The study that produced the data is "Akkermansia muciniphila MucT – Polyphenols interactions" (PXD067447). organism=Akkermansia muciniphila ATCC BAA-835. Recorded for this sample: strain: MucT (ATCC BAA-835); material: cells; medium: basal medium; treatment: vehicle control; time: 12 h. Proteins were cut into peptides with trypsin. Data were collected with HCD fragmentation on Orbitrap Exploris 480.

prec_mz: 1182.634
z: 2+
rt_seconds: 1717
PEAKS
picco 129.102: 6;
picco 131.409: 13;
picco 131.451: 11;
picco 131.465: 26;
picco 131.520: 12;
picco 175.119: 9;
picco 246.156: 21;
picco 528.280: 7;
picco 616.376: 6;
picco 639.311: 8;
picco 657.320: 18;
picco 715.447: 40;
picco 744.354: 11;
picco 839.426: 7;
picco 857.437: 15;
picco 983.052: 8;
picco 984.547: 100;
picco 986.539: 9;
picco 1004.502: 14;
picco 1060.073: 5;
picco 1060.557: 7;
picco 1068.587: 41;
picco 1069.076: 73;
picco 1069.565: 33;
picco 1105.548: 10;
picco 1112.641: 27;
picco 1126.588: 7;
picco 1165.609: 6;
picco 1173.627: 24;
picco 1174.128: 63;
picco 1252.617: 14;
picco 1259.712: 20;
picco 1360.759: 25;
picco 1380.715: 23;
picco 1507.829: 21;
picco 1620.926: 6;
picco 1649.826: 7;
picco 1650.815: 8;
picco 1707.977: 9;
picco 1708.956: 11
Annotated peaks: 175.119 y1 +R, 246.156 y2 +A, 616.376 y5 +KLE, 715.447 y6 +V, 984.547 y9 +PGD, 1112.641 y10 +K, 1259.712 y11 +F, 1360.759 y12 +T, 1507.829 y13 +F, 1620.926 y14 +L, 983.052 y17++ +KES, 1068.587 y19++ +GN, 528.280 b5, 657.320 b6 +E, 744.354 b7 +S, 857.437 b8 +L, 1004.502 b9 +F, 1105.548 b10 +T, 1252.617 b11 +F, 1380.715 b12 +K, 1649.826 b15 +PGD, 1060.073 b19++, 639.311 b6-H2O, 839.426 b8-H2O, 986.539 b18-H2O++, 1173.627 precursor-H2O++, 1174.128 precursor-NH3++
Best candidate: IDGNKESLFTFKPGDVKLEAR
Estimated probability: 99%
Modifications: none
Molecular formula: C106H170N28O33
Matched intensity: 71%
Backbone bonds with an ion: 14 of 20
Source protein: Cell division protein FtsA (Amuc_1101, B2UR42)
Location: 536-556
Precursor neutral mass: 2363.253 Da